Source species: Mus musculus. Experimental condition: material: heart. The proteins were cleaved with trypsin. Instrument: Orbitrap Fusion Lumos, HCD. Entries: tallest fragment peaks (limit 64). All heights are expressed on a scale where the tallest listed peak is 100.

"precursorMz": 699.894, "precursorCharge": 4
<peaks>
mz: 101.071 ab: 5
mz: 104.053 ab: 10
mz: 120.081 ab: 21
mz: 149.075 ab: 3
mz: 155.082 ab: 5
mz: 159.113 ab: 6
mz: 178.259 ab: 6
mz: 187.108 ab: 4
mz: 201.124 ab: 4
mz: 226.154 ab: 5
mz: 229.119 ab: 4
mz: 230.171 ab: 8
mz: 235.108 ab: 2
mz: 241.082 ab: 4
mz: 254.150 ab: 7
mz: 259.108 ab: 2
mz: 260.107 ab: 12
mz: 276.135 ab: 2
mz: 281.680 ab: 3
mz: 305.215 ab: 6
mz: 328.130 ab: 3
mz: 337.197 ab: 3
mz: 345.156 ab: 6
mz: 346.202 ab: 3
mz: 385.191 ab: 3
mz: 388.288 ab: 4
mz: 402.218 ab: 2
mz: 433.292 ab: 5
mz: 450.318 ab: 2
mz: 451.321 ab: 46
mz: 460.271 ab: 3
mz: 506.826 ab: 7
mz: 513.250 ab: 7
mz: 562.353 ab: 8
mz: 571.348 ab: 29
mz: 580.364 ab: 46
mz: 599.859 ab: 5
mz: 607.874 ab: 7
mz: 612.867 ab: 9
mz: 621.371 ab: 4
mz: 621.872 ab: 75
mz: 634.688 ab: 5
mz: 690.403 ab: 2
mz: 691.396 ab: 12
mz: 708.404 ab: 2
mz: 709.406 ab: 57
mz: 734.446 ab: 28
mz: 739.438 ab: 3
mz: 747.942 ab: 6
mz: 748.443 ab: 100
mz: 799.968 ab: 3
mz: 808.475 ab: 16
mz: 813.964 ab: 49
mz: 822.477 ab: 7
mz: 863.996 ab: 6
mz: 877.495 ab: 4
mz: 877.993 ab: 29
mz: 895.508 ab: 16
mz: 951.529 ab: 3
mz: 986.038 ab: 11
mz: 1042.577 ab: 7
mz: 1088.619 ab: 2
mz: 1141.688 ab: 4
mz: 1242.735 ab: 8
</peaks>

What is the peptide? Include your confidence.
(tmtpro)-QK(tmtpro)FETPGVMQFSVEEK(tmtpro)
Assignment confidence: 99%

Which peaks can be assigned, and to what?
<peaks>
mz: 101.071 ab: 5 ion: imm. Q
mz: 104.053 ab: 10 ion: imm. M
mz: 120.081 ab: 21 ion: imm. F
mz: 149.075 ab: 3 ion: unknown
mz: 155.082 ab: 5 ion: internal PG
mz: 159.113 ab: 6 ion: internal SV-CO
mz: 178.259 ab: 6 ion: unknown
mz: 187.108 ab: 4 ion: internal SV
mz: 201.124 ab: 4 ion: internal VE-CO
mz: 226.154 ab: 5 ion: unknown
mz: 229.119 ab: 4 ion: internal VE
mz: 230.171 ab: 8 ion: unknown
mz: 235.108 ab: 2 ion: internal FS
mz: 241.082 ab: 4 ion: unknown
mz: 254.150 ab: 7 ion: internal PGV
mz: 259.108 ab: 2 ion: unknown
mz: 260.107 ab: 12 ion: internal MQ
mz: 276.135 ab: 2 ion: internal QF
mz: 281.680 ab: 3 ion: y2-H2O 2+
mz: 305.215 ab: 6 ion: tag ion
mz: 328.130 ab: 3 ion: unknown
mz: 337.197 ab: 3 ion: unknown
mz: 345.156 ab: 6 ion: unknown
mz: 346.202 ab: 3 ion: y3-H2O 2+
mz: 385.191 ab: 3 ion: internal PGVM
mz: 388.288 ab: 4 ion: unknown
mz: 402.218 ab: 2 ion: unknown
mz: 433.292 ab: 5 ion: b2 2+
mz: 450.318 ab: 2 ion: unknown
mz: 451.321 ab: 46 ion: y1
mz: 460.271 ab: 3 ion: unknown
mz: 506.826 ab: 7 ion: b3 2+
mz: 513.250 ab: 7 ion: internal PGVMQ
mz: 562.353 ab: 8 ion: y2-H2O
mz: 571.348 ab: 29 ion: b4 2+
mz: 580.364 ab: 46 ion: y2
mz: 599.859 ab: 5 ion: unknown
mz: 607.874 ab: 7 ion: unknown
mz: 612.867 ab: 9 ion: b5-H2O 2+
mz: 621.371 ab: 4 ion: unknown
mz: 621.872 ab: 75 ion: b5 2+
mz: 634.688 ab: 5 ion: unknown
mz: 690.403 ab: 2 ion: unknown
mz: 691.396 ab: 12 ion: y3-H2O
mz: 708.404 ab: 2 ion: unknown
mz: 709.406 ab: 57 ion: y3
mz: 734.446 ab: 28 ion: unknown
mz: 739.438 ab: 3 ion: b8-H2O 2+
mz: 747.942 ab: 6 ion: unknown
mz: 748.443 ab: 100 ion: b8 2+
mz: 799.968 ab: 3 ion: unknown
mz: 808.475 ab: 16 ion: y4
mz: 813.964 ab: 49 ion: b9 2+
mz: 822.477 ab: 7 ion: unknown
mz: 863.996 ab: 6 ion: unknown
mz: 877.495 ab: 4 ion: y5-H2O
mz: 877.993 ab: 29 ion: b10 2+
mz: 895.508 ab: 16 ion: y5
mz: 951.529 ab: 3 ion: b11 2+
mz: 986.038 ab: 11 ion: b12-H2O 2+
mz: 1042.577 ab: 7 ion: y6
mz: 1088.619 ab: 2 ion: unknown
mz: 1141.688 ab: 4 ion: b4
mz: 1242.735 ab: 8 ion: b5
</peaks>

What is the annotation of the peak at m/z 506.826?
m/z 506.826 is labelled b3 2+, which refers to the first 3 residues (QKF), charge 2+.

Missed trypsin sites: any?
Number missed: 1, directly after K2.

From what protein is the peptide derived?
2-oxoglutarate dehydrogenase-like, mitochondrial (Ogdhl, E9Q7L0), residues 242 to 257.